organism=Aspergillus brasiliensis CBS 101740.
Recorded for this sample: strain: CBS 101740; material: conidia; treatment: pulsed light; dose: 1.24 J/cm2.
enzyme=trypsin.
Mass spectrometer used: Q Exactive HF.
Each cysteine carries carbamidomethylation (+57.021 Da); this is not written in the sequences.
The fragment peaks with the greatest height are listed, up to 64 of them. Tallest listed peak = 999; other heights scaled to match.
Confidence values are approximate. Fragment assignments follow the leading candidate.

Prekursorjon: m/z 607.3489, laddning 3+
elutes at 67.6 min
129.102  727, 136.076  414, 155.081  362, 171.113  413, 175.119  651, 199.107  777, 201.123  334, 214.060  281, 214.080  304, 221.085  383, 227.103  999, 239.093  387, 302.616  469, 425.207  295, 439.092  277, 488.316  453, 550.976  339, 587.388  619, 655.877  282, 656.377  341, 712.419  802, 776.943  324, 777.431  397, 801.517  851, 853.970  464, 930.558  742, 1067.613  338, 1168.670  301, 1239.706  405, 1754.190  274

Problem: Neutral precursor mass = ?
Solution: Applying (m/z − 1.00728) × 3 yields 1819.025 Da.

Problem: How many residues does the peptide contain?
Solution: 17 residues long.

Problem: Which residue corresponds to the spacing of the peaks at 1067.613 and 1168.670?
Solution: The residue matching the gap of 101.057 is threonine (T), residue mass 101.048.

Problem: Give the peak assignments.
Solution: 175.119 -> y1, 488.316 -> y4, 587.388 -> y5, 801.517 -> y7, 930.558 -> y8, 1067.613 -> y9, 1168.670 -> y10, 1239.706 -> y11, 655.877 -> y12^2, 712.419 -> y13^2, 776.943 -> y14^2, 853.970 -> y16^2, 171.113 -> b2, 155.081 -> int GP, 199.107 -> int PE-28, 201.123 -> int SI, 227.103 -> int PE, 656.377 -> y12^2 13C

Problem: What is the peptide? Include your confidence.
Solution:
* LGPELAATHETLVSILR, probability 0.99

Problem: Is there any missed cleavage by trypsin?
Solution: It has none.

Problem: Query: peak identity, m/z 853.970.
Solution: Identity of m/z 853.970: y16^2 - the last 16 residues (GPELAATHETLVSILR), charge 2+.